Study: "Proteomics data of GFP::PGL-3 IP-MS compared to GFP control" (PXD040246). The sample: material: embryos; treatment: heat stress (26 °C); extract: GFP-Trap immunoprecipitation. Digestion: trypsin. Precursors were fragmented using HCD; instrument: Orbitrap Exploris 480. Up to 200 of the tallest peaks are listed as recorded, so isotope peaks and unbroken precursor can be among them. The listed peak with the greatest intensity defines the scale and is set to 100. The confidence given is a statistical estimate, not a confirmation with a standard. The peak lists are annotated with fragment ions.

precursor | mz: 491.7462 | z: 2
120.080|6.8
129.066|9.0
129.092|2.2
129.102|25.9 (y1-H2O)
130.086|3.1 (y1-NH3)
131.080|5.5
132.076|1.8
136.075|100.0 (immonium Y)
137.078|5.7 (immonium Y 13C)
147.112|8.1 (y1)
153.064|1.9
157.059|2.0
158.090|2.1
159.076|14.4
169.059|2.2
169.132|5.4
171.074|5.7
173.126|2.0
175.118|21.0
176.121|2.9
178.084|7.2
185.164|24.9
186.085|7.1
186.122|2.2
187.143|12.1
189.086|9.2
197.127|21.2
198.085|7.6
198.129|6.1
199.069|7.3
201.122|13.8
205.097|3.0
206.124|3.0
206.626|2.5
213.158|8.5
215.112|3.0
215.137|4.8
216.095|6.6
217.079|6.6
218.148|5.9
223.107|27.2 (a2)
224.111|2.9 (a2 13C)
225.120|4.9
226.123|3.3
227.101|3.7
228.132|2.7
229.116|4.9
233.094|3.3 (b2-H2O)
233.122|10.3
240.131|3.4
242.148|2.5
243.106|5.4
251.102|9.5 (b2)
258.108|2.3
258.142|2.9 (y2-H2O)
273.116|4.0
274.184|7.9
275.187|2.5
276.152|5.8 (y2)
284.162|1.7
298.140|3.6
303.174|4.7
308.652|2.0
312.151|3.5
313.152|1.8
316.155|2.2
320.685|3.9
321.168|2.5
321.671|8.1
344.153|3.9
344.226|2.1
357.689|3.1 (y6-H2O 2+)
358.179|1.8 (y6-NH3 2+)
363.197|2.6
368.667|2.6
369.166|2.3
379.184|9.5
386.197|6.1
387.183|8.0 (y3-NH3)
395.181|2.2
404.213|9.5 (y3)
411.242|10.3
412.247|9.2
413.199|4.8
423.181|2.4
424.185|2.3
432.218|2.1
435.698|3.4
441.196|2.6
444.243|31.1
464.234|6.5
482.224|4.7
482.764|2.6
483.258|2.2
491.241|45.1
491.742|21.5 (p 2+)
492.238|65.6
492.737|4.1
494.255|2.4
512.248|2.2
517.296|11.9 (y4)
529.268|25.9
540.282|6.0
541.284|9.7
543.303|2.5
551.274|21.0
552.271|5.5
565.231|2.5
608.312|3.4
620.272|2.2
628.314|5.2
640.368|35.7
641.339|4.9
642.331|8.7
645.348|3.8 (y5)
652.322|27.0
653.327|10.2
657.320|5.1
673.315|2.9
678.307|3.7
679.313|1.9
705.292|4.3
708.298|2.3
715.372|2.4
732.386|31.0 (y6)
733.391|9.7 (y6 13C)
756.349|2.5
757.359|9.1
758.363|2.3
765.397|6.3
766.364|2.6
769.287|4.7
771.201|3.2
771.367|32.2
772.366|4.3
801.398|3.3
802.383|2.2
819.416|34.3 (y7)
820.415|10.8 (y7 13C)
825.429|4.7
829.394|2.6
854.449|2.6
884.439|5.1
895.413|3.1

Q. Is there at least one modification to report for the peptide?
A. The answer is no.

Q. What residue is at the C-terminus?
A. K (lysine).

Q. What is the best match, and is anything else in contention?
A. YSSQIQEK
Probability: 99%

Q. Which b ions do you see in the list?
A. b2.

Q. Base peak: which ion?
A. The m/z 136.075 peak is immonium Y, meaning the immonium ion of tyrosine.

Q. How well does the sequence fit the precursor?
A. The m/z calculates to 491.7456, so the error is +1.1 ppm.

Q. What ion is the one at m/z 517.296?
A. The peak at m/z 517.296 is assigned to y4, which represents the last 4 residues (IQEK), charge 1+.